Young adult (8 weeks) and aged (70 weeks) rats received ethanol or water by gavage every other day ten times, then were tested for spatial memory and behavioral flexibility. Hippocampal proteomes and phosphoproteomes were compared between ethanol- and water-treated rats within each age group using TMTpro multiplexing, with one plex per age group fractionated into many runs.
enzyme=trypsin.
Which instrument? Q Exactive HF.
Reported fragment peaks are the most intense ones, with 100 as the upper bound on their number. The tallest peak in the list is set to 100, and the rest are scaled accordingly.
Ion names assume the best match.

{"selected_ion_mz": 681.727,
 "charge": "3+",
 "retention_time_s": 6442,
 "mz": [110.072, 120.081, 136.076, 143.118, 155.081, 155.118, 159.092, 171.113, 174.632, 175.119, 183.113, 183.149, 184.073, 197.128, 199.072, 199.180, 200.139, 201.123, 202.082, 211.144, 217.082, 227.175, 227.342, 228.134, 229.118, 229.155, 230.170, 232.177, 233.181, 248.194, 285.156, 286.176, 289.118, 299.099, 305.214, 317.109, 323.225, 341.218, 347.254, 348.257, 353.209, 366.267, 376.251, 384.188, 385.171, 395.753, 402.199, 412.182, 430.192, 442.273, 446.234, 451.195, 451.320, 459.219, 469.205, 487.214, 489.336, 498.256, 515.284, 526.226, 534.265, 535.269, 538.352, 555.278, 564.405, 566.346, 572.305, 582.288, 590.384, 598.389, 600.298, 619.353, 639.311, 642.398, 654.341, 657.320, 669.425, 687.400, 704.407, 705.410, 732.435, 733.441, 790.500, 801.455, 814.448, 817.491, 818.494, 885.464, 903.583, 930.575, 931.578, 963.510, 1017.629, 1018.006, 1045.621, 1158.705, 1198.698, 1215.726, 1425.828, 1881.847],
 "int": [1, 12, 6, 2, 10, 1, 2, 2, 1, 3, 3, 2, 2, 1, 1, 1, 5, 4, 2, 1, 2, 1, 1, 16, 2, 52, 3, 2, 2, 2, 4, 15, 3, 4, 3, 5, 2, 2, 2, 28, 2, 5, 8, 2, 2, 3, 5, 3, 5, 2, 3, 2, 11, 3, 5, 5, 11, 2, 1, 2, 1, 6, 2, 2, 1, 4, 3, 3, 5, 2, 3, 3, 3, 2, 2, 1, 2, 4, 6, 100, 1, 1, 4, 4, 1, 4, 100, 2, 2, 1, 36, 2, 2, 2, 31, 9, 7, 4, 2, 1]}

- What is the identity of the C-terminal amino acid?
  Leucine or isoleucine (L/I).

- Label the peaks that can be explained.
  m/z 229.155: y2 +PL
m/z 286.176: y3 +G
m/z 885.464: y10
m/z 376.251: b1 +(+304.21)-A
m/z 489.336: b2 +I
m/z 590.384: b3 +T
m/z 705.410: b4 +D
m/z 818.494: b5 +I
m/z 931.578: b6 +I
m/z 1045.621: b7 +N
m/z 1158.705: b8 +I
m/z 1215.726: b9 +G
m/z 211.144: y2-H2O
m/z 687.400: b4-H2O
m/z 1198.698: b9-NH3
m/z 1425.828: b12-NH3
m/z 348.257: a1
m/z 790.500: a5
m/z 903.583: a6
m/z 1017.629: a7
m/z 143.118: internal IG-CO
m/z 155.081: internal GP
m/z 171.113: internal IG
m/z 184.073: internal GGS-H2O
m/z 199.072: internal TD-H2O
m/z 199.180: internal II-CO
m/z 200.139: internal IN-CO
m/z 201.123: internal DI-CO
m/z 202.082: internal GGS
m/z 217.082: internal TD
m/z 227.175: internal II
m/z 228.134: internal IN
m/z 229.118: internal DI
m/z 285.156: internal NIG
m/z 317.109: internal GGSD
m/z 341.218: internal IIN
m/z 305.214: intact tag

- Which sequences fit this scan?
  (+304.21)-AITDIINIGIGGSDLGPL
Match confidence: firm

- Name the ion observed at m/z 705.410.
  Ion: b4. m/z: 705.410. Corresponds to the first 4 residues (AITD), charge 1+.

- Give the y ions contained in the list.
  y2, y3 and y10.

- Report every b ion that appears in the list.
  b1, b2, b3, b4, b5, b6, b7, b8 and b9.

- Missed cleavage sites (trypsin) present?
  It has none.